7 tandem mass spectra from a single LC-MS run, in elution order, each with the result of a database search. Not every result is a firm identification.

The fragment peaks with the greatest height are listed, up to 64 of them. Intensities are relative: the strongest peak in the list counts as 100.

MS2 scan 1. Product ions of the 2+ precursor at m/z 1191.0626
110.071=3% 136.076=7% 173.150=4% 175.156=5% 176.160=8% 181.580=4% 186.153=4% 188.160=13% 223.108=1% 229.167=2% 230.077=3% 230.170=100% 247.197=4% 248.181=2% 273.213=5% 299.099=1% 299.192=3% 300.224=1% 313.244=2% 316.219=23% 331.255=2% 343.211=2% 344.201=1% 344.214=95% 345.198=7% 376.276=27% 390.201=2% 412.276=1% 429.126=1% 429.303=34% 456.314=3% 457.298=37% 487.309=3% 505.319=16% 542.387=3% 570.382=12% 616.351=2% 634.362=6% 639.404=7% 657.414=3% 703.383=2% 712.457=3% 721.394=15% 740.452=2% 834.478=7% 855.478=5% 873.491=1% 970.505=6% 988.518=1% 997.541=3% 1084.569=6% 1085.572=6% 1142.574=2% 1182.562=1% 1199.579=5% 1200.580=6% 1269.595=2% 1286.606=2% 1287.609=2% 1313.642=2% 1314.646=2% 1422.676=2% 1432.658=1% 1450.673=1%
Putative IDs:
- [+229.1629]-NIIST[+79.9663]DDNDSYLSEEK[+229.1629] (probable, 85%)
- [+229.1629]-NIIS[+79.9663]TDDNDSYLSEEK[+229.1629] (outside chance, 10%)
Modified residues: a TMT 6/10/11-plex tag on the N-terminus, phosphorylation on T5 and a TMT 6/10/11-plex tag on K16
Error: +0.7 ppm
Cleavages seen: 12 of 15
Species: Plasmodium falciparum
Neutral mass: 2380.111 Da
Peak assignments, assuming the first:
110.071=3%(unassigned) 136.076=7%(immonium Y) 173.150=4%(unassigned) 175.156=5%(unassigned) 176.160=8%(unassigned) 181.580=4%(unassigned) 186.153=4%(unassigned) 188.160=13%(unassigned) 223.108=1%(unassigned) 229.167=2%(unassigned) 230.077=3%(internal DN) 230.170=100%(whole tag) 247.197=4%(unassigned) 248.181=2%(unassigned) 273.213=5%(unassigned) 299.099=1%(unassigned) 299.192=3%(unassigned) 300.224=1%(unassigned) 313.244=2%(unassigned) 316.219=23%(a1) 331.255=2%(unassigned) 343.211=2%(unassigned) 344.201=1%(unassigned) 344.214=95%(b1) 345.198=7%(unassigned) 376.276=27%(y1) 390.201=2%(unassigned) 412.276=1%(unassigned) 429.126=1%(unassigned) 429.303=34%(a2) 456.314=3%(unassigned) 457.298=37%(b2) 487.309=3%(y2-18) 505.319=16%(y2) 542.387=3%(a3) 570.382=12%(b3) 616.351=2%(y3-18) 634.362=6%(y3) 639.404=7%(b4-18) 657.414=3%(b4) 703.383=2%(y4-18) 712.457=3%(unassigned) 721.394=15%(y4) 740.452=2%(b5-98) 834.478=7%(y5) 855.478=5%(b6-98) 873.491=1%(unassigned) 970.505=6%(b7-98) 988.518=1%(unassigned) 997.541=3%(y6) 1084.569=6%(y7) 1085.572=6%(y7 M+1) 1142.574=2%(unassigned) 1182.562=1%(unassigned) 1199.579=5%(unassigned) 1200.580=6%(unassigned) 1269.595=2%(unassigned) 1286.606=2%(b10-98) 1287.609=2%(b10-98 M+1) 1313.642=2%(y9) 1314.646=2%(y9 M+1) 1422.676=2%(unassigned) 1432.658=1%(unassigned) 1450.673=1%(unassigned)

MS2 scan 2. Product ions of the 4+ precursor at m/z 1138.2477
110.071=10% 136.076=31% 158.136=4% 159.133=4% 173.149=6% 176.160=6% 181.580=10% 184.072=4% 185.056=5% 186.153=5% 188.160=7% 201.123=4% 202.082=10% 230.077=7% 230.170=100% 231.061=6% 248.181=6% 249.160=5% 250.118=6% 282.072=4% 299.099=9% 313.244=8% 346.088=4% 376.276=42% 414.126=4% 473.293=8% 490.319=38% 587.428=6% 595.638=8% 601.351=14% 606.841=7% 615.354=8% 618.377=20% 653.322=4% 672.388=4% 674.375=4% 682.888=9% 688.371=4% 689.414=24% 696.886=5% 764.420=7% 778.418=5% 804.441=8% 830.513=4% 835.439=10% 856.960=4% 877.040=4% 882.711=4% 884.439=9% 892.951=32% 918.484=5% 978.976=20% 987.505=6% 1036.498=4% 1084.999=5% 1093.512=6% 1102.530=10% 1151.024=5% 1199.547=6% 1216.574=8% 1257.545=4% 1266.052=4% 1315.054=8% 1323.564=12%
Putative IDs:
- [+229.1629]-K[+229.1629]NERENYYNDGDNDDDDDISNYLNDS[+79.9663]NDAQNK[+229.1629] (secure, 99%)
Modified residues: a TMT 6/10/11-plex tag on the N-terminus, a TMT 6/10/11-plex tag on K1, phosphorylation on S26 and a TMT 6/10/11-plex tag on K32
Error: -1.2 ppm
Cleavages seen: 18 of 31
Species: Plasmodium falciparum
Neutral mass: 4548.962 Da
Peak assignments:
110.071=10%(unassigned) 136.076=31%(immonium Y) 158.136=4%(unassigned) 159.133=4%(unassigned) 173.149=6%(unassigned) 176.160=6%(unassigned) 181.580=10%(unassigned) 184.072=4%(internal SN-18) 185.056=5%(unassigned) 186.153=5%(unassigned) 188.160=7%(unassigned) 201.123=4%(internal IS) 202.082=10%(internal SN) 230.077=7%(internal ND) 230.170=100%(whole tag) 231.061=6%(internal DD) 248.181=6%(unassigned) 249.160=5%(unassigned) 250.118=6%(unassigned) 282.072=4%(unassigned) 299.099=9%(unassigned) 313.244=8%(unassigned) 346.088=4%(internal DDD) 376.276=42%(y1) 414.126=4%(unassigned) 473.293=8%(y2-17) 490.319=38%(y2) 587.428=6%(b1) 595.638=8%(b10^3+) 601.351=14%(y3-17) 606.841=7%(b6-17^2+) 615.354=8%(b6^2+) 618.377=20%(y3) 653.322=4%(unassigned) 672.388=4%(y4-17) 674.375=4%(unassigned) 682.888=9%(unassigned) 688.371=4%(b7-17^2+) 689.414=24%(y4) 696.886=5%(b7^2+) 764.420=7%(unassigned) 778.418=5%(b8^2+) 804.441=8%(y5) 830.513=4%(b3) 835.439=10%(b9^2+) 856.960=4%(unassigned) 877.040=4%(unassigned) 882.711=4%(b18^3+) 884.439=9%(b10-17^2+) 892.951=32%(b10^2+) 918.484=5%(y6) 978.976=20%(b12^2+) 987.505=6%(y7-98) 1036.498=4%(unassigned) 1084.999=5%(b14-17^2+) 1093.512=6%(b14^2+) 1102.530=10%(y8-98) 1151.024=5%(b15^2+) 1199.547=6%(unassigned) 1216.574=8%(y9-98) 1257.545=4%(b17-17^2+) 1266.052=4%(b17^2+) 1315.054=8%(b18-17^2+) 1323.564=12%(b18^2+)

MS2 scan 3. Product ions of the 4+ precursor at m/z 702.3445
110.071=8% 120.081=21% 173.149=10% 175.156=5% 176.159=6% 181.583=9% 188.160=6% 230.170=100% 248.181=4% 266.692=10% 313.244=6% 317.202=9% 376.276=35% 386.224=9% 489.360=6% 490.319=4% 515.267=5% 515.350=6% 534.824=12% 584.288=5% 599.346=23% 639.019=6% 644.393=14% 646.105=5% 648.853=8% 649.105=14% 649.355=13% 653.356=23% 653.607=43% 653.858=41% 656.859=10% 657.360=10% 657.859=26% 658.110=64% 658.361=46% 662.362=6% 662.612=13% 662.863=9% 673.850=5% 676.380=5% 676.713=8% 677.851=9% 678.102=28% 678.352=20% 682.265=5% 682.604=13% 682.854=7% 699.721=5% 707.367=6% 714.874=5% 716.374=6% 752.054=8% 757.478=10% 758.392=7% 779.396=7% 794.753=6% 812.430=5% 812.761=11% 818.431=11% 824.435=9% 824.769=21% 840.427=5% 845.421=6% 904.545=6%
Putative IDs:
- [+229.1629]-SS[+79.9663]ES[+79.9663]LK[+229.1629]EDDEFFLERK[+229.1629] (probable, 95%)
Modified residues: a TMT 6/10/11-plex tag on the N-terminus, phosphorylation on S2, phosphorylation on S4, a TMT 6/10/11-plex tag on K6 and a TMT 6/10/11-plex tag on K16
Error: +0.2 ppm
Cleavages seen: 7 of 15
Species: Plasmodium falciparum
Neutral mass: 2805.349 Da
Peak assignments:
110.071=8%(unassigned) 120.081=21%(immonium F) 173.149=10%(unassigned) 175.156=5%(unassigned) 176.159=6%(unassigned) 181.583=9%(unassigned) 188.160=6%(unassigned) 230.170=100%(whole tag) 248.181=4%(unassigned) 266.692=10%(y2^2+) 313.244=6%(unassigned) 317.202=9%(b1) 376.276=35%(y1) 386.224=9%(b2-98) 489.360=6%(unassigned) 490.319=4%(unassigned) 515.267=5%(b3-98) 515.350=6%(y2-17) 534.824=12%(y6^2+) 584.288=5%(unassigned) 599.346=23%(y7^2+) 639.019=6%(unassigned) 644.393=14%(y3-17) 646.105=5%(unassigned) 648.853=8%(unassigned) 649.105=14%(unassigned) 649.355=13%(unassigned) 653.356=23%(unassigned) 653.607=43%(unassigned) 653.858=41%(unassigned) 656.859=10%(y8^2+) 657.360=10%(y8^2+ M+1) 657.859=26%(unassigned) 658.110=64%(unassigned) 658.361=46%(unassigned) 662.362=6%(unassigned) 662.612=13%(unassigned) 662.863=9%(unassigned) 673.850=5%(unassigned) 676.380=5%(y12^3+) 676.713=8%(y12^3+ M+1) 677.851=9%(prec-98^4+) 678.102=28%(unassigned) 678.352=20%(unassigned) 682.265=5%(b4-98) 682.604=13%(unassigned) 682.854=7%(unassigned) 699.721=5%(unassigned) 707.367=6%(unassigned) 714.874=5%(unassigned) 716.374=6%(unassigned) 752.054=8%(unassigned) 757.478=10%(y4-17) 758.392=7%(unassigned) 779.396=7%(unassigned) 794.753=6%(unassigned) 812.430=5%(unassigned) 812.761=11%(unassigned) 818.431=11%(unassigned) 824.435=9%(unassigned) 824.769=21%(unassigned) 840.427=5%(unassigned) 845.421=6%(unassigned) 904.545=6%(y5-17)

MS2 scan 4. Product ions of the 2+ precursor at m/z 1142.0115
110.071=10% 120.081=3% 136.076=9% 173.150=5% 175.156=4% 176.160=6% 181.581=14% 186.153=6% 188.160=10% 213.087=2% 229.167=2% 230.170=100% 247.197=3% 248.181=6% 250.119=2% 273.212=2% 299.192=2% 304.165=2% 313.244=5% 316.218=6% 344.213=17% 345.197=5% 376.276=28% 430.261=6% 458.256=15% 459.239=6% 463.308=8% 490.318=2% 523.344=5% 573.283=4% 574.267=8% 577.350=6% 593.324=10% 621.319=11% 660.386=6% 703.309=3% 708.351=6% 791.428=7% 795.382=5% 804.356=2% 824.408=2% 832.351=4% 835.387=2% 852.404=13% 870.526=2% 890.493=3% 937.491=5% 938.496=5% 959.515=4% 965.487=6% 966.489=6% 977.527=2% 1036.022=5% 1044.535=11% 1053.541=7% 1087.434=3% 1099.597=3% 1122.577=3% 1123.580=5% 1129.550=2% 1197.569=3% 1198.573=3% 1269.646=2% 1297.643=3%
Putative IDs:
- [+229.1629]-NNYSSGIYS[+79.9663]VMT[+79.9663]NSK[+229.1629] (uncertain, 60%)
- [+229.1629]-NNYSSGIY[+79.9663]SVMT[+79.9663]NSK[+229.1629] (outside chance, 35%)
Species: Plasmodium falciparum
Neutral mass: 2282.008 Da
Peak assignments, assuming the first:
110.071=10%(unassigned) 120.081=3%(unassigned) 136.076=9%(immonium Y) 173.150=5%(unassigned) 175.156=4%(unassigned) 176.160=6%(unassigned) 181.581=14%(unassigned) 186.153=6%(unassigned) 188.160=10%(unassigned) 213.087=2%(unassigned) 229.167=2%(unassigned) 230.170=100%(whole tag) 247.197=3%(unassigned) 248.181=6%(unassigned) 250.119=2%(unassigned) 273.212=2%(unassigned) 299.192=2%(unassigned) 304.165=2%(unassigned) 313.244=5%(unassigned) 316.218=6%(a1) 344.213=17%(b1) 345.197=5%(unassigned) 376.276=28%(y1) 430.261=6%(a2) 458.256=15%(b2) 459.239=6%(unassigned) 463.308=8%(y2) 490.318=2%(unassigned) 523.344=5%(unassigned) 573.283=4%(unassigned) 574.267=8%(unassigned) 577.350=6%(y3) 593.324=10%(a3) 621.319=11%(b3) 660.386=6%(y4-98) 703.309=3%(unassigned) 708.351=6%(b4) 791.428=7%(y5-98) 795.382=5%(b5) 804.356=2%(unassigned) 824.408=2%(a6) 832.351=4%(unassigned) 835.387=2%(unassigned) 852.404=13%(b6) 870.526=2%(unassigned) 890.493=3%(y6-98) 937.491=5%(a7) 938.496=5%(a7 M+1) 959.515=4%(unassigned) 965.487=6%(b7) 966.489=6%(b7 M+1) 977.527=2%(unassigned) 1036.022=5%(unassigned) 1044.535=11%(unassigned) 1053.541=7%(unassigned) 1087.434=3%(unassigned) 1099.597=3%(unassigned) 1122.577=3%(unassigned) 1123.580=5%(unassigned) 1129.550=2%(unassigned) 1197.569=3%(b9-98) 1198.573=3%(b9-98 M+1) 1269.646=2%(unassigned) 1297.643=3%(unassigned)

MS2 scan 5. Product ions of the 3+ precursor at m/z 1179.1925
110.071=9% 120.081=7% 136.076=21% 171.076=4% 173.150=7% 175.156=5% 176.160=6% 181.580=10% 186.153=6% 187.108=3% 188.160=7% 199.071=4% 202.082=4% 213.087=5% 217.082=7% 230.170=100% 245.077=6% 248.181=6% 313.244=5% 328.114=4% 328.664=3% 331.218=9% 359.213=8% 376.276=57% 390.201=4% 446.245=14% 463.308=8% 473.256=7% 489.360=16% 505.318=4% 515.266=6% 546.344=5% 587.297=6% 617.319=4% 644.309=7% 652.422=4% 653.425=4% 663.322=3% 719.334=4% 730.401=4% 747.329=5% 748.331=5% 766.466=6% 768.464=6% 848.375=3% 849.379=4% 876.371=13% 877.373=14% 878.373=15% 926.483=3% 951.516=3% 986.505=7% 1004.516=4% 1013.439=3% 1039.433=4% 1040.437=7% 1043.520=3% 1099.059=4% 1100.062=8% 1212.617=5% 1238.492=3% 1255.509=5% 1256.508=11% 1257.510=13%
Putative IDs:
- [+229.1629]-ENNC[+57.0215]EYTDVDETSNVFNNLS[+79.9663]DNYIK[+229.1629] (favoured, 65%)
- [+229.1629]-ENNC[+57.0215]EYTDVDETS[+79.9663]NVFNNLSDNYIK[+229.1629] (outside chance, 15%)
- [+229.1629]-ENNC[+57.0215]EYTDVDET[+79.9663]SNVFNNLSDNYIK[+229.1629] (outside chance, 10%)
Species: Plasmodium falciparum
Neutral mass: 3534.556 Da
Peak assignments, assuming the first:
110.071=9%(unassigned) 120.081=7%(immonium F) 136.076=21%(immonium Y) 171.076=4%(unassigned) 173.150=7%(unassigned) 175.156=5%(unassigned) 176.160=6%(unassigned) 181.580=10%(unassigned) 186.153=6%(unassigned) 187.108=3%(unassigned) 188.160=7%(unassigned) 199.071=4%(unassigned) 202.082=4%(unassigned) 213.087=5%(unassigned) 217.082=7%(unassigned) 230.170=100%(whole tag) 245.077=6%(unassigned) 248.181=6%(unassigned) 313.244=5%(unassigned) 328.114=4%(unassigned) 328.664=3%(unassigned) 331.218=9%(a1) 359.213=8%(b1) 376.276=57%(y1) 390.201=4%(unassigned) 446.245=14%(unassigned) 463.308=8%(unassigned) 473.256=7%(b2) 489.360=16%(y2) 505.318=4%(unassigned) 515.266=6%(unassigned) 546.344=5%(unassigned) 587.297=6%(b3) 617.319=4%(unassigned) 644.309=7%(unassigned) 652.422=4%(y3) 653.425=4%(unassigned) 663.322=3%(unassigned) 719.334=4%(a4) 730.401=4%(unassigned) 747.329=5%(b4) 748.331=5%(unassigned) 766.466=6%(y4) 768.464=6%(unassigned) 848.375=3%(a5) 849.379=4%(unassigned) 876.371=13%(b5) 877.373=14%(b5 M+1) 878.373=15%(b5 M+2) 926.483=3%(unassigned) 951.516=3%(unassigned) 986.505=7%(unassigned) 1004.516=4%(unassigned) 1013.439=3%(unassigned) 1039.433=4%(b6) 1040.437=7%(unassigned) 1043.520=3%(unassigned) 1099.059=4%(unassigned) 1100.062=8%(unassigned) 1212.617=5%(unassigned) 1238.492=3%(b8-17) 1255.509=5%(b8) 1256.508=11%(unassigned) 1257.510=13%(unassigned)

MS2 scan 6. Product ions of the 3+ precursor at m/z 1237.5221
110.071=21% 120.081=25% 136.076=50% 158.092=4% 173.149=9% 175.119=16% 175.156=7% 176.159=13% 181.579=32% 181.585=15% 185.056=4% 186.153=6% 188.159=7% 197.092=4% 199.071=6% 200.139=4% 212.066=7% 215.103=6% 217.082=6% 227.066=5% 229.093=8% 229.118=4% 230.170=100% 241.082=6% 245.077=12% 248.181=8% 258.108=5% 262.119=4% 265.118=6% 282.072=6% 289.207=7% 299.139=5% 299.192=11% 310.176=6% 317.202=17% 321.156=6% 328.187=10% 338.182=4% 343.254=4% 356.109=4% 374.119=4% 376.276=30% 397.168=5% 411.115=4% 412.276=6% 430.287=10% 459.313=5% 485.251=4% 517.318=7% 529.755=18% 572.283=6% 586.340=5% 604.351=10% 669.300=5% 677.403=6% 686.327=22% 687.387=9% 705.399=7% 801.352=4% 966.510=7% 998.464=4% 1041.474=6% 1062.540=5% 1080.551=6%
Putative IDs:
- [+229.1629]-SLSSTFNNIDEYYYS[+79.9663]ADEEDTRDNSFYR (uncertain, 40%)
- [+229.1629]-SLSSTFNNIDEYYY[+79.9663]SADEEDTRDNSFYR (outside chance, 20%)
- [+229.1629]-SLSSTFNNIDEYY[+79.9663]YSADEEDTRDNSFYR (outside chance, 20%)
- [+229.1629]-SLSSTFNNIDEY[+79.9663]YYSADEEDTRDNSFYR (outside chance, 15%)
Species: Plasmodium falciparum
Neutral mass: 3709.544 Da
Peak assignments, assuming the first:
110.071=21%(unassigned) 120.081=25%(immonium F) 136.076=50%(immonium Y) 158.092=4%(y1-17) 173.149=9%(unassigned) 175.119=16%(y1) 175.156=7%(unassigned) 176.159=13%(unassigned) 181.579=32%(unassigned) 181.585=15%(unassigned) 185.056=4%(unassigned) 186.153=6%(unassigned) 188.159=7%(unassigned) 197.092=4%(unassigned) 199.071=6%(unassigned) 200.139=4%(unassigned) 212.066=7%(unassigned) 215.103=6%(unassigned) 217.082=6%(unassigned) 227.066=5%(unassigned) 229.093=8%(unassigned) 229.118=4%(unassigned) 230.170=100%(whole tag) 241.082=6%(unassigned) 245.077=12%(unassigned) 248.181=8%(unassigned) 258.108=5%(unassigned) 262.119=4%(unassigned) 265.118=6%(unassigned) 282.072=6%(unassigned) 289.207=7%(a1) 299.139=5%(unassigned) 299.192=11%(unassigned) 310.176=6%(unassigned) 317.202=17%(b1) 321.156=6%(y2-17) 328.187=10%(unassigned) 338.182=4%(y2) 343.254=4%(unassigned) 356.109=4%(internal DEE-18) 374.119=4%(internal DEE) 376.276=30%(unassigned) 397.168=5%(unassigned) 411.115=4%(unassigned) 412.276=6%(b2-18) 430.287=10%(b2) 459.313=5%(unassigned) 485.251=4%(y3) 517.318=7%(b3) 529.755=18%(y8^2+) 572.283=6%(y4) 586.340=5%(b4-18) 604.351=10%(b4) 669.300=5%(y5-17) 677.403=6%(a5) 686.327=22%(y5) 687.387=9%(b5-18) 705.399=7%(b5) 801.352=4%(y6) 966.510=7%(b7) 998.464=4%(unassigned) 1041.474=6%(y8-17) 1062.540=5%(b8-18) 1080.551=6%(b8)

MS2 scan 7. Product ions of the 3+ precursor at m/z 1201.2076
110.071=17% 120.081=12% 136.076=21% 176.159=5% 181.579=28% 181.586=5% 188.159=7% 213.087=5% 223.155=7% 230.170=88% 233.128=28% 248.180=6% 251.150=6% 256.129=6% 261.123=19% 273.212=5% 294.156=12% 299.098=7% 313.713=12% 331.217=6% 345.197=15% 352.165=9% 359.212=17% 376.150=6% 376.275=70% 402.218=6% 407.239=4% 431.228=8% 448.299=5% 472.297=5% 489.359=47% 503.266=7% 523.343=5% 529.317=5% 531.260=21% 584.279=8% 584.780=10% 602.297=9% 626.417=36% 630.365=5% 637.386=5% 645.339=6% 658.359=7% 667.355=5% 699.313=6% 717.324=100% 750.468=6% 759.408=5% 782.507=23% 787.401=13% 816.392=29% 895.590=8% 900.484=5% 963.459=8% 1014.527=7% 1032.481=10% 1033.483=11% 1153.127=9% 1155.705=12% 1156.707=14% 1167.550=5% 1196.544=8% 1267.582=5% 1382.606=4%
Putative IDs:
- [+229.1629]-DGEADVFS[+79.9663]YADDENDS[+79.9663]VIDPYIGVHLK[+229.1629] (uncertain, 45%)
- [+229.1629]-DGEADVFS[+79.9663]Y[+79.9663]ADDENDSVIDPYIGVHLK[+229.1629] (outside chance, 35%)
- [+229.1629]-DGEADVFSY[+79.9663]ADDENDS[+79.9663]VIDPYIGVHLK[+229.1629] (outside chance, 15%)
Species: Plasmodium falciparum
Neutral mass: 3600.601 Da
Peak assignments, assuming the first:
110.071=17%(immonium H) 120.081=12%(immonium F) 136.076=21%(immonium Y) 176.159=5%(unassigned) 181.579=28%(unassigned) 181.586=5%(unassigned) 188.159=7%(unassigned) 213.087=5%(internal DP) 223.155=7%(internal HL-28) 230.170=88%(whole tag) 233.128=28%(internal PY-28) 248.180=6%(unassigned) 251.150=6%(internal HL) 256.129=6%(unassigned) 261.123=19%(internal PY) 273.212=5%(unassigned) 294.156=12%(internal GVH) 299.098=7%(unassigned) 313.713=12%(y3^2+) 331.217=6%(unassigned) 345.197=15%(b1) 352.165=9%(unassigned) 359.212=17%(unassigned) 376.150=6%(internal DPY) 376.275=70%(y1) 402.218=6%(b2) 407.239=4%(internal IGVH) 431.228=8%(internal PYIG) 448.299=5%(y6^2+) 472.297=5%(unassigned) 489.359=47%(y2) 503.266=7%(a3) 523.343=5%(unassigned) 529.317=5%(unassigned) 531.260=21%(b3) 584.279=8%(unassigned) 584.780=10%(unassigned) 602.297=9%(b4) 626.417=36%(y3) 630.365=5%(unassigned) 637.386=5%(unassigned) 645.339=6%(unassigned) 658.359=7%(unassigned) 667.355=5%(internal PYIGVH) 699.313=6%(b5-18) 717.324=100%(b5) 750.468=6%(unassigned) 759.408=5%(unassigned) 782.507=23%(y5) 787.401=13%(unassigned) 816.392=29%(b6) 895.590=8%(y6) 900.484=5%(unassigned) 963.459=8%(b7) 1014.527=7%(unassigned) 1032.481=10%(b8-98) 1033.483=11%(b8-98 M+1) 1153.127=9%(unassigned) 1155.705=12%(y8) 1156.707=14%(y8 M+1) 1167.550=5%(unassigned) 1196.544=8%(unassigned) 1267.582=5%(unassigned) 1382.606=4%(unassigned)

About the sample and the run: The origin of the sample is Plasmodium falciparum 3D7. Recorded for this sample: strain: 3D7 DiCre PP7-HA:loxP; material: schizonts (saponin-lysed parasite pellet); medium: RPMI 1640 with Albumax II in human erythrocytes; extract: SMOAC phosphopeptide enrichment, basic reversed-phase fractionation; tmt channels: vehicle (DMSO) vs rapamycin-induced PP7 disruption, 5 each; fraction: fraction 4. Protein cleavage by trypsin. How were the spectra acquired? On Orbitrap Eclipse, using HCD.